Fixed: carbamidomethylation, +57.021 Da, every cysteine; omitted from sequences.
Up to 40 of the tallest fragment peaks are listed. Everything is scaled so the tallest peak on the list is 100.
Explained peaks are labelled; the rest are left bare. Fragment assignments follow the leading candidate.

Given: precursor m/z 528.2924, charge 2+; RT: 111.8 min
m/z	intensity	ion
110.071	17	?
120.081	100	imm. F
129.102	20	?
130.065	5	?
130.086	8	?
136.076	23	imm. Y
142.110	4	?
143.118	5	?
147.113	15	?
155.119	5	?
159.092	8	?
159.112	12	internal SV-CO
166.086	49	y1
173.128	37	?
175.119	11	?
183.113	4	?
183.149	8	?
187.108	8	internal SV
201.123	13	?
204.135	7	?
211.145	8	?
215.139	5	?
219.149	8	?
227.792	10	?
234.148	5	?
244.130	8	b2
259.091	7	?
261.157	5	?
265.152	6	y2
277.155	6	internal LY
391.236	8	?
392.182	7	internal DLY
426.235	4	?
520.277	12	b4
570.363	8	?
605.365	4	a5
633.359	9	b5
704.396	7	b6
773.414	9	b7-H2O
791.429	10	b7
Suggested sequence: KDLYLASVF
Assignment confidence: 99%
Modifications: none; Bonds covered: 6 of 8; Observed mass: 1054.570 Da; Cleavage: one end was not made by the enzyme

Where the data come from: Sampled organism(s): Mus musculus. Proteolysis was carried out with trypsin. Tandem mass spectra were obtained on Orbitrap Exploris 480 by means of HCD fragmentation.